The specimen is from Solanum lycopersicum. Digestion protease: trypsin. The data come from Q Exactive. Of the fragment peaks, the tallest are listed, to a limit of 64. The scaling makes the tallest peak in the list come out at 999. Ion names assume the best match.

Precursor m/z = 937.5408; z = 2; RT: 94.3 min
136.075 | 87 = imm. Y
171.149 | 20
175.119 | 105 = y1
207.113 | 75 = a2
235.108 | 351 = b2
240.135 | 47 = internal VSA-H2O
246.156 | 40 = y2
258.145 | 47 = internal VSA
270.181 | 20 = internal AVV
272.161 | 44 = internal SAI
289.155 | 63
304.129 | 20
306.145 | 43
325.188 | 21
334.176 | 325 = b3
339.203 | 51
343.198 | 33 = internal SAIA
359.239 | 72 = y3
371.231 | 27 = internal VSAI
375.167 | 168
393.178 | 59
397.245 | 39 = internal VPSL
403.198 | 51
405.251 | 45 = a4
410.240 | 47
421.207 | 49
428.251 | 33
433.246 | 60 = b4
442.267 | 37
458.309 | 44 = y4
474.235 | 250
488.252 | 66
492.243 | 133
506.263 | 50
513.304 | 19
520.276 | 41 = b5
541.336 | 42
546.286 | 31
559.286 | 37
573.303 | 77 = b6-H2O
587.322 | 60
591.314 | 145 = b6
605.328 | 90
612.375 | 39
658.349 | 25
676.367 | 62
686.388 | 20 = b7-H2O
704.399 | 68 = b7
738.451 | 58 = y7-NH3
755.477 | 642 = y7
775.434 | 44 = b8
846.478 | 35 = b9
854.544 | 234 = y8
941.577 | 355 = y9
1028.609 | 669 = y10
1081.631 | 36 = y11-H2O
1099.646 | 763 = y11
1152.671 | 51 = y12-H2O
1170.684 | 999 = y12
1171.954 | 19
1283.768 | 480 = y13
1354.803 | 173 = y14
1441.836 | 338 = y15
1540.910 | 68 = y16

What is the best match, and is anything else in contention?
YAVVSAIAASSVPSLVLAR
ID confidence: confident, 99%
Other candidates: none close

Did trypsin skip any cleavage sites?
Missed cleavages: none.

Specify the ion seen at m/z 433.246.
m/z 433.246: b4, the first 4 residues (YAVV), charge 1+.